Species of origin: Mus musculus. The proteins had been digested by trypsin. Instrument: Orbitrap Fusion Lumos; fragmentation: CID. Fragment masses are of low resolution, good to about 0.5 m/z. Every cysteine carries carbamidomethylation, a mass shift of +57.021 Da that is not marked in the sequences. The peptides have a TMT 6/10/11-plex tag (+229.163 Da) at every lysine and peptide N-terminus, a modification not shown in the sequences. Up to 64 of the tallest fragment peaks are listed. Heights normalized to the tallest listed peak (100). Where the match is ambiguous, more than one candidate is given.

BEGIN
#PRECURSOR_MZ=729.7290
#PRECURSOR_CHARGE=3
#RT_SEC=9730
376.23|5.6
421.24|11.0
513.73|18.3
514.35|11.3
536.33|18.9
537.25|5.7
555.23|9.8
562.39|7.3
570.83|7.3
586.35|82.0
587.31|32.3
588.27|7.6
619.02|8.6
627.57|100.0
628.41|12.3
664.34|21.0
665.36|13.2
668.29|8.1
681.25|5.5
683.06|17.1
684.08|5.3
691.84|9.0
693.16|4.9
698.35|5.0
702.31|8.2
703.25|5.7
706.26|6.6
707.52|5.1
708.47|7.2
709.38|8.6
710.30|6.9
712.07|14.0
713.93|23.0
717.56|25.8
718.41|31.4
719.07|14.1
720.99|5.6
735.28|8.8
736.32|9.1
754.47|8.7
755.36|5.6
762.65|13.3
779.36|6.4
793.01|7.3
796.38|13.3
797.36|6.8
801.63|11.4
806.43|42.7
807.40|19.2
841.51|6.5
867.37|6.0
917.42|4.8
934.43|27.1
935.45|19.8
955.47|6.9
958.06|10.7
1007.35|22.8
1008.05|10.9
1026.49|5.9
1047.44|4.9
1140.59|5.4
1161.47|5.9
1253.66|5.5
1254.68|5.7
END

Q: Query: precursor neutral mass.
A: 2186.165 Da, found by subtracting 1.00728 from the m/z and multiplying the difference by 3.

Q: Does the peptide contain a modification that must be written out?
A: No, none to report.

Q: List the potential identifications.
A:
1. GSLVPASNANLQAAQDFVR (confidence 0.99)

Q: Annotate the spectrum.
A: 421.24 = y3; 513.73 = b9^2; 536.33 = y4; 537.25 = y4 iso1; 570.83 = b10^2; 586.35 = b4; 587.31 = b4 iso1; 627.57 = b11^2; 664.34 = y5; 691.84 = b12^2; 708.47 = y13-H2O^2; 717.56 = y13^2; 735.28 = y6; 754.47 = b6; 762.65 = b14^2; 801.63 = y15^2; 806.43 = y7; 807.40 = y7 iso1; 841.51 = b7; 917.42 = y8-NH3; 934.43 = y8; 935.45 = y8 iso1; 955.47 = b8; 1007.35 = b18^2; 1026.49 = b9; 1047.44 = y9; 1140.59 = b10; 1161.47 = y10; 1253.66 = b11